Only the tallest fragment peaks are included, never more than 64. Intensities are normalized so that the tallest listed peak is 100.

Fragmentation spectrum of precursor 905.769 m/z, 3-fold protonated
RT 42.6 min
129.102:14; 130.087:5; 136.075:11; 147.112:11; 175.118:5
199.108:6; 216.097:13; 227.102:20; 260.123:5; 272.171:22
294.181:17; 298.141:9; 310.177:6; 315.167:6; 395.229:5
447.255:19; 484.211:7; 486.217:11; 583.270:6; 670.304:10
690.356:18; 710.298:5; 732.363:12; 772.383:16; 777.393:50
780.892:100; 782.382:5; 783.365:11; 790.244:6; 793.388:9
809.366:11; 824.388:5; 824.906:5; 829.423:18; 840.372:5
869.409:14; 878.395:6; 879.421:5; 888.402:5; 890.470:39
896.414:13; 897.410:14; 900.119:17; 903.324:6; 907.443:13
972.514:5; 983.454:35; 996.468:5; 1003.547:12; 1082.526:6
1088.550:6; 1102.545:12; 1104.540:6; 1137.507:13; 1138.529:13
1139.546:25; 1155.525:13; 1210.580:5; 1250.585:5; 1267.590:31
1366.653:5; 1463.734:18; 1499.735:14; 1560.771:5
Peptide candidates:
1) SATPEPEAGEVSPPVGAGVNSNSWTFK | 99%
Explained intensity: 49% | Bond coverage: 16 of 26 | Order taken from the database: S1-T3, P4-E5, E7-G9, E10-S12, P14-V15, N22-W24
Fragment ions:
129.102:14 = y1-H2O; 130.087:5 = y1-NH3; 136.075:11 = ?; 147.112:11 = y1; 175.118:5 = ?
199.108:6 = int. TP; 216.097:13 = ?; 227.102:20 = int. PE; 260.123:5 = b3; 272.171:22 = ?
294.181:17 = y2; 298.141:9 = int. PEA; 310.177:6 = ?; 315.167:6 = ?; 395.229:5 = y3
447.255:19 = ?; 484.211:7 = ?; 486.217:11 = b5; 583.270:6 = b6; 670.304:10 = ?
690.356:18 = ?; 710.298:5 = ?; 732.363:12 = y14^2; 772.383:16 = y15-NH3^2; 777.393:50 = ?
780.892:100 = y15^2; 782.382:5 = y6; 783.365:11 = ?; 790.244:6 = ?; 793.388:9 = ?
809.366:11 = ?; 824.388:5 = ?; 824.906:5 = ?; 829.423:18 = ?; 840.372:5 = b9
869.409:14 = y7; 878.395:6 = ?; 879.421:5 = ?; 888.402:5 = ?; 890.470:39 = ?
896.414:13 = ?; 897.410:14 = ?; 900.119:17 = ?; 903.324:6 = ?; 907.443:13 = ?
972.514:5 = ?; 983.454:35 = y8; 996.468:5 = ?; 1003.547:12 = ?; 1082.526:6 = y9
1088.550:6 = ?; 1102.545:12 = ?; 1104.540:6 = ?; 1137.507:13 = b12-H2O; 1138.529:13 = ?
1139.546:25 = y10; 1155.525:13 = b12; 1210.580:5 = y11; 1250.585:5 = y12-NH3; 1267.590:31 = y12
1366.653:5 = ?; 1463.734:18 = y14; 1499.735:14 = ?; 1560.771:5 = y15

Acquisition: Sample source (organism): Homo sapiens. The spectra were recorded with HCD fragmentation.